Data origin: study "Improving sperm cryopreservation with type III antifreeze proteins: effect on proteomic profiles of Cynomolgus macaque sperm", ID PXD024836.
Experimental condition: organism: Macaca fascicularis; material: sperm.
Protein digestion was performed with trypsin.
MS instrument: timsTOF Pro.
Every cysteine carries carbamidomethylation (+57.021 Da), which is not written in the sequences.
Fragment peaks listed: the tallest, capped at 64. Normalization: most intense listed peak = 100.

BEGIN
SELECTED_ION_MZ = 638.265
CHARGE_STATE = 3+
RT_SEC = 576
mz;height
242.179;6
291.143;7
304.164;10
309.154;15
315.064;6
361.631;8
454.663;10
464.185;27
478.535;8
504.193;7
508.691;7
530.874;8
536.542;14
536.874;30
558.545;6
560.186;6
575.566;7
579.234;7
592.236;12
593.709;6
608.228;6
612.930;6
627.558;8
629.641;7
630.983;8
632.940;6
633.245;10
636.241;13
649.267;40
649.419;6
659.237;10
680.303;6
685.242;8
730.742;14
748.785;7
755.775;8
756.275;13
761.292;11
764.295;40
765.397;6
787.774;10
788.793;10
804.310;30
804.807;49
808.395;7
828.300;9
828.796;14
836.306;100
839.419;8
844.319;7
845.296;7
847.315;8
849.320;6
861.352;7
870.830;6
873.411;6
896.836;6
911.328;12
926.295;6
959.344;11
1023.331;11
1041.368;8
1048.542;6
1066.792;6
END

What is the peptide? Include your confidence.
  LKPPNYCEM[Oxidation]DGQCER (99%)

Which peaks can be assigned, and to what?
mz,ion
304.164,y2
309.154,internal-PPN
464.185,y3
649.267,y5
730.742,y11-NH3++
764.295,y6
787.774,y12++
804.310,y13-CH4SO++
804.807,y13-CH4SO++ isotope
836.306,y13++
873.411,b7
911.328,y7
1023.331,y8-NH3

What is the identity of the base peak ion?
The ion y13++ accounts for m/z 836.306: the last 13 residues (PPNYCEMDGQCER), charge 2+.

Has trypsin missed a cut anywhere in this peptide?
No, none.